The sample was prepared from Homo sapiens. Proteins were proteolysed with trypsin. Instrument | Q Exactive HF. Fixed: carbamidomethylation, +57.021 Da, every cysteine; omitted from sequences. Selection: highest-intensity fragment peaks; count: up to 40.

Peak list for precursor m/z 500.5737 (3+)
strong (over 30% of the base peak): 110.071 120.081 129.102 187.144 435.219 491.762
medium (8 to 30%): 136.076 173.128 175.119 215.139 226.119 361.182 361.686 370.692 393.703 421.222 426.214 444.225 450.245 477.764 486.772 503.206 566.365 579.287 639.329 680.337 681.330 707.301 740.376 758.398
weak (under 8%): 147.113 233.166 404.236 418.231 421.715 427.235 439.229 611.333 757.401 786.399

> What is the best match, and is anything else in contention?
1. HM(+15.99)AFFGLTEFQR - firm, 99%

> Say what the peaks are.
110.071 imm(H); 120.081 imm(F); 175.119 y1; 450.245 y3; 503.206 b4; 579.287 y4; 680.337 y5; 707.301 b6

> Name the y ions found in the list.
y1, y3, y4 and y5.

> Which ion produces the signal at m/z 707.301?
Ion: b6. m/z: 707.301. Corresponds to the first 6 residues (HMAFFG), charge 1+.

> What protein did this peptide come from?
Heparan-sulfate 6-O-sulfotransferase 2 (HS6ST2, Q96MM7), residues 427 to 438.

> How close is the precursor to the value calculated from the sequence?
Taking 500.5748 as the calculated m/z, the error equals -2.3 ppm.